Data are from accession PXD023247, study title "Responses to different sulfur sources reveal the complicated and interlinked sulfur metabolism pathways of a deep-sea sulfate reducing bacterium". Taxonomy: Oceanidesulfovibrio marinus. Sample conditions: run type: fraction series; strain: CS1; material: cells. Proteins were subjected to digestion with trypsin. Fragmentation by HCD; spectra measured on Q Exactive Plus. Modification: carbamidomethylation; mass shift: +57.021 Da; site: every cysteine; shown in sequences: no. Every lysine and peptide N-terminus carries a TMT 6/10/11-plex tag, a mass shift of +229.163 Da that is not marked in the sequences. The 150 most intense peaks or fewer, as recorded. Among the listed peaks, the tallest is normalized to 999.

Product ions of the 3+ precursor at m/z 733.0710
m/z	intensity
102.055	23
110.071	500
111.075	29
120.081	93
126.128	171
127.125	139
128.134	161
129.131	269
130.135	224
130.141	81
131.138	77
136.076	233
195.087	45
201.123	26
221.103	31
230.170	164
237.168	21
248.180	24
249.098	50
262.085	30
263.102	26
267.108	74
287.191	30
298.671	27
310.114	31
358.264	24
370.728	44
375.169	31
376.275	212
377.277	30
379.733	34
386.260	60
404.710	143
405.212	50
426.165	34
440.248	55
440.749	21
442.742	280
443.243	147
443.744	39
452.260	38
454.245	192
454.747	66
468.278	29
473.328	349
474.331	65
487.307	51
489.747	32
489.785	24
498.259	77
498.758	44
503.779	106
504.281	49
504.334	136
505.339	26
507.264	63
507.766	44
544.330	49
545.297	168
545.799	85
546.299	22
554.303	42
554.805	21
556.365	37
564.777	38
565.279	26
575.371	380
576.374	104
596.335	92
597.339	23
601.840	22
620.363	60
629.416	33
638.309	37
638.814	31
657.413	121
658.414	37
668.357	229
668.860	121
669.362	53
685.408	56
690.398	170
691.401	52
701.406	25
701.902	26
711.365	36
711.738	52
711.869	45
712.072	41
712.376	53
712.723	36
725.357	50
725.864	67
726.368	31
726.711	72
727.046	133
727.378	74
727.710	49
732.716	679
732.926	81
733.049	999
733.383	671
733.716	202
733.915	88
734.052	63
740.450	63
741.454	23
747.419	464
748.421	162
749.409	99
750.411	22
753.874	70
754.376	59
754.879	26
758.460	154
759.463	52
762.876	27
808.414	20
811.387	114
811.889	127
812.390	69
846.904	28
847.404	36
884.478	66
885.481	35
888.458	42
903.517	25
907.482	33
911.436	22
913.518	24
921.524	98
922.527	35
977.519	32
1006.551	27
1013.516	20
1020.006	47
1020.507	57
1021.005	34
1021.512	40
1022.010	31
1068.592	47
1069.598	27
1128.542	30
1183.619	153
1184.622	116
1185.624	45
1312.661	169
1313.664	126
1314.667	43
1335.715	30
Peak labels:
102.055: immonium E
110.071: immonium H
111.075: immonium H 13C
126.128: tag reporter
127.125: tag reporter
128.134: tag reporter
129.131: tag reporter
130.135: tag reporter
130.141: tag reporter
131.138: tag reporter
230.170: tag ion
237.168: y2++
298.671: b3++
358.264: y1-H2O
376.275: y1
377.277: y1 13C
404.710: b5++
405.212: b5++ 13C
454.245: b6++
454.747: b6++ 13C
468.278: b2
473.328: y2
474.331: y2 13C
503.779: b7++
504.281: b7++ 13C
545.297: b8-H2O++
545.799: b8-H2O++ 13C
546.299: b8-H2O++ 13C2
554.303: b8++
554.805: b8++ 13C
556.365: y3-CH4SO
596.335: b3
597.339: b3 13C
601.840: b9-H2O++
620.363: y3
668.357: b10++
668.860: b10++ 13C
669.362: b10++ 13C2
685.408: y4-CH4SO
711.738: precursor-CH4SO+++
712.072: precursor-CH4SO+++ 13C
749.409: y4
750.411: y4 13C
808.414: b5
907.482: b6
913.518: y6-CH4SO
977.519: y6
1006.551: b7
1335.715: b10
Proposed peptide: THQPDVVTLDIEM[Oxidation]PK 99%
Modifications: oxidation on M13
Calculated monoisotopic mass: 2196.1866 Da
Share of listed intensity explained: 33%
Cleavages seen: 12 of 14
Measured neutral mass: 2196.191 Da
Another precursor seems to contribute: GVTGLTYFDEHGDAQK, 3+, precursor 732.72. Ions: b2 386.260, b3 487.307, y2 504.334, b4 544.330, y3 575.371, b5 657.413, y4 690.398, y5 747.419, b6 758.460, y6 884.478, b7 921.524, y7 1013.516, b8 1068.592, y8 1128.542, b9 1183.619, b10 1312.661